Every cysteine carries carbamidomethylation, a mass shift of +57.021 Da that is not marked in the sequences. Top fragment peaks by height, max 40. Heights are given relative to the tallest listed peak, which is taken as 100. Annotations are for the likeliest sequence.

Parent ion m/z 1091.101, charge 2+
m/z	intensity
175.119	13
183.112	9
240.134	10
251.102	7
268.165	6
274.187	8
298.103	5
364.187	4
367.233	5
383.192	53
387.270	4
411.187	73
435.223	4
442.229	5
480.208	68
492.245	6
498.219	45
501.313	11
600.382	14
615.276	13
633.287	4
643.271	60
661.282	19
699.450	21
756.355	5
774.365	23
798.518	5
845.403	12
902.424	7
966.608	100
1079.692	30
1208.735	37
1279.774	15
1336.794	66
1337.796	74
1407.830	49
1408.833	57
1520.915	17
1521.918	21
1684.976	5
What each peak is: 175.119: y1 +R, 274.187: y2 +V, 387.270: y3 +I, 501.313: y4 +N, 600.382: y5 +V, 699.450: y6 +V, 798.518: y7 +V, 966.608: y9 +PA, 1079.692: y10 +L, 1208.735: y11 +E, 1279.774: y12 +A, 1336.794: y13 +G, 1407.830: y14 +A, 1520.915: y15 +L, 298.103: b3 +[Gln->pyro-Glu]-QEG, 411.187: b4 +L, 498.219: b5 +S, 661.282: b6 +Y, 774.365: b7 +L, 845.403: b8 +A, 902.424: b9 +G, 480.208: b5-H2O, 643.271: b6-H2O, 756.355: b7-H2O, 383.192: a4, 633.287: a6, 251.102: SY internal, 268.165: PAV internal, 364.187: LSY internal, 367.233: PAVV internal, 435.223: SYLA internal, 1337.796: y13 13C, 1408.833: y14 13C, 1521.918: y15 13C
Candidate: [Gln->pyro-Glu]-QEGLSYLAGAELPAVVVNIVR (0.99)
Mods: cyclisation to pyroglutamate on the N-terminus; Elemental formula: C99H161N25O30; Explained intensity: 95%; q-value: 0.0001; Protein match: Pyruvate flavodoxin/ferredoxin oxidoreductase domain protein (Cthe_0866, A3DDS1); Position in protein: 81-101; Species: Acetivibrio thermocellus; Measured neutral mass: 2180.187 Da; Residues whose order the peaks leave open: Q1-G3, P13-A14

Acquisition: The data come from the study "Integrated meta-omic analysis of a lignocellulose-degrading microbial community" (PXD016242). The sample: organism: SEM1b microbial consortium (Ruminiclostridium thermocellum, Coprothermobacter proteolyticus, Methanothermobacter thermautotrophicus and others); material: cells from culture; medium: spruce cellulose medium; time: 13 h. Protease: trypsin. Instrument used: Q Exactive. Fragmentation used: HCD.